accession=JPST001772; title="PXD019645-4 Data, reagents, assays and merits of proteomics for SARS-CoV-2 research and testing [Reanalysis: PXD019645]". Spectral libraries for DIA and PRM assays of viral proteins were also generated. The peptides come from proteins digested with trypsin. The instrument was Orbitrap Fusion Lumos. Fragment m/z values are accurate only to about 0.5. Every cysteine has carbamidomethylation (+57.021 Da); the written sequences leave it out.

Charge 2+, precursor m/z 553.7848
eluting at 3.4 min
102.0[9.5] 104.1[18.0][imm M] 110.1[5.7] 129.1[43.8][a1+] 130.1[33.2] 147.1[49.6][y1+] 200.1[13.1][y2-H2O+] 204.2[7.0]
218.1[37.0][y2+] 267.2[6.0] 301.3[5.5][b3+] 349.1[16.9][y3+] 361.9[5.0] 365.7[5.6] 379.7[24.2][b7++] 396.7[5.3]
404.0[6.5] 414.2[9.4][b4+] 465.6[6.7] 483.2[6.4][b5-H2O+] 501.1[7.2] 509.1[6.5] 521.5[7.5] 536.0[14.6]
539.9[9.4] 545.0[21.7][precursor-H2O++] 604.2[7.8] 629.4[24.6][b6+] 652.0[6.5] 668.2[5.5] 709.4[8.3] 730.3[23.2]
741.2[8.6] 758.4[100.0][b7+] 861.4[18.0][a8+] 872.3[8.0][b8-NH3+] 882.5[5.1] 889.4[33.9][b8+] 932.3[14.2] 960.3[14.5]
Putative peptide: RGSLSQEMAK, 0.99
Calculated mass: 1105.5550 Da | Precursor error: +0.0 ppm | Explained intensity: 65% | Backbone bonds with an ion: 6 of 9 | Stretches of unproven order: R1-S3, S5-Q6